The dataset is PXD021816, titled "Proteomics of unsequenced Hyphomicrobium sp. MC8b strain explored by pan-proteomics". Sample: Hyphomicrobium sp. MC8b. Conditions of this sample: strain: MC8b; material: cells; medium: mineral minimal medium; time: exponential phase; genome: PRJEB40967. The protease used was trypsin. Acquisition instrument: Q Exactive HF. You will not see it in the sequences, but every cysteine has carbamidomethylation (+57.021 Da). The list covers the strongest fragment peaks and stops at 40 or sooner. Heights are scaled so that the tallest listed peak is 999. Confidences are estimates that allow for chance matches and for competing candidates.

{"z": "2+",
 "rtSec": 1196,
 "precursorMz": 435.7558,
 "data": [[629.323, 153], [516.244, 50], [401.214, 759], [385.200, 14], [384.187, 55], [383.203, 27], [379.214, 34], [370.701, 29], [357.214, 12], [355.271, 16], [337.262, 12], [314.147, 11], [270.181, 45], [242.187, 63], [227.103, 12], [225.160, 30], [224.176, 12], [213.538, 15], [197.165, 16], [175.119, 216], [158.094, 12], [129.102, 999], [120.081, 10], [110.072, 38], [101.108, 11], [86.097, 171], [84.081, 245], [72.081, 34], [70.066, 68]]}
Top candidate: LKLDPER
Probability correct: 99%
Could also be: none close
Modifications: none; Elemental formula: C38H67N11O12; Monoisotopic mass: 869.4971 Da; Share of listed intensity explained: 63%; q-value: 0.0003; Neutral mass: 869.497 Da; Order not fixed by the main ion series: P5-E6
What each peak is:
70.066 Imm-P
84.081 Imm-K-NH3
86.097 Imm-L/I
101.108 Imm-K
158.094 y_1-NH3+
175.119 y_1+
224.176 b_2-H2O+
225.160 b_2-NH3+
227.103 int(PE)
242.187 b_2+
337.262 b_3-H2O+
355.271 b_3+
357.214 int(KLD)
370.701 y_6-NH3++
379.214 y_6++
383.203 y_3-H2O+
384.187 y_3-NH3+
401.214 y_3+
516.244 y_4+
629.323 y_5+